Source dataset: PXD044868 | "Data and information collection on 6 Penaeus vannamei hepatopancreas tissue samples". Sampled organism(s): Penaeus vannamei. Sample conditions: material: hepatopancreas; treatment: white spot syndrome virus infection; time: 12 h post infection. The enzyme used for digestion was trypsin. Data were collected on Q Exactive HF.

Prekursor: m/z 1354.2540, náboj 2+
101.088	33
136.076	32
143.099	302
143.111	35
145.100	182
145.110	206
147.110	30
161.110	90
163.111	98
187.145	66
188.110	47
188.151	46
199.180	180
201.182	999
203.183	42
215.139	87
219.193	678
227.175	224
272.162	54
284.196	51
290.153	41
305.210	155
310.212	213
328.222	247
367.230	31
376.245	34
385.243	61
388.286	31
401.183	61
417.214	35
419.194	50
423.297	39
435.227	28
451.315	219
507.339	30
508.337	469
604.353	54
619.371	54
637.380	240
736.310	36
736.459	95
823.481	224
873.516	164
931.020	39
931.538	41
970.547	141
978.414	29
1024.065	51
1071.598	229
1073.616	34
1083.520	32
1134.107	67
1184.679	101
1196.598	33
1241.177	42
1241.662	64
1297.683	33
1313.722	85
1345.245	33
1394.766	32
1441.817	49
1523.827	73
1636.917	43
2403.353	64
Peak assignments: 451.32: y1+ +K[+304.2054], 508.34: y2+ +G, 637.38: y3+ +E, 736.46: y4+ +V, 823.48: y5+ +S, 970.55: y6+ +F, 1071.60: y7+ +T, 1184.68: y8+ +I, 1313.72: y9+ +E, 873.52: y10++ +K[+304.2054], 931.02: y11++ +D, 1024.07: y13++ +GE, 1134.11: y15++ +GY, 1241.18: y17++ +TI, 227.18: b2+ +II, 328.22: b3+ +T, 1394.77: b10+, 1523.83: b11+ +E, 1636.92: b12+ +I, 619.37: y3-H2O+, 310.21: b3-H2O+, 423.30: b4-H2O+, 199.18: a2+, 1345.25: p-H2O++, 187.15: internal-IT-CO, 215.14: internal-IT, 272.16: internal-TIG, 385.24: internal-ITIG, 136.08: immonium Y, 305.21: intact tag
Sequence: IITIGYGEDK[+304.2054]EITFSVEGK[+304.2054]
Certainty: 0.99
Molecular formula: C109[13C]14H199N27[15N]2O38
Intensity explained: 51%
Order not fixed by the main ion series: G5-Y6, G7-E8